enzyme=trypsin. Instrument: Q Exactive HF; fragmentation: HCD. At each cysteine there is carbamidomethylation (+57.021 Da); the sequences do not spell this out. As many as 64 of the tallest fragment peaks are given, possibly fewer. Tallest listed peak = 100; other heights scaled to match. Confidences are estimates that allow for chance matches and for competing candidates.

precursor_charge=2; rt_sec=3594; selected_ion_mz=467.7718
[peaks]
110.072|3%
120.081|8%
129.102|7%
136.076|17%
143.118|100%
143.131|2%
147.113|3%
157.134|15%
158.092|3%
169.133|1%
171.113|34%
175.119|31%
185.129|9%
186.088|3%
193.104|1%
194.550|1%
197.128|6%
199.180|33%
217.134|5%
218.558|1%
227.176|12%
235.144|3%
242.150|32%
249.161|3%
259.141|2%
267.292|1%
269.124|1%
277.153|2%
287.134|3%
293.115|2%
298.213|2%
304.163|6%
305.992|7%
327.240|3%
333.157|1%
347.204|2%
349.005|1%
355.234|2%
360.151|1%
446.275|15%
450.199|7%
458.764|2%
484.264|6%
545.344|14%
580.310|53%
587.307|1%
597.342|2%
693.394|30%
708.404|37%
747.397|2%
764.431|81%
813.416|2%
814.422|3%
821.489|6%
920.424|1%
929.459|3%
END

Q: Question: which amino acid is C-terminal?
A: R (arginine).

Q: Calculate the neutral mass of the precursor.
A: Subtract 1.00728 from the m/z and multiply the result by 2: 933.529 Da.

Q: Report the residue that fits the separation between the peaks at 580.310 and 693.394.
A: Subtraction gives 113.084, which matches the residue mass of leucine or isoleucine (L/I) (113.084).

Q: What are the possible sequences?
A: GIALLYER
Match confidence: very high, 99%
Also possible: none in contention

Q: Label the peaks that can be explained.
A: 175.119 is y1+, 304.163 is y2+, 580.310 is y4+, 693.394 is y5+, 347.204 is y5++, 764.431 is y6+, 171.113 is b2+, 242.150 is b3+, 355.234 is b4+, 158.092 is y1-NH3+, 287.134 is y2-NH3+, 450.199 is y3-NH3+, 143.118 is a2+, 327.240 is a4+, 458.764 is p-H2O++, 157.134 is internal IA-CO, 185.129 is internal IA, 249.161 is internal LY-CO, 277.153 is internal LY, 293.115 is internal YE, 298.213 is internal IAL, 136.076 is immonium Y
Likely co-fragmented peptide: LLYVGITR (2+, m/z 467.79): 227.176 is b2+, 446.275 is y4+, 545.344 is y5+, 708.404 is y6+, 821.489 is y7+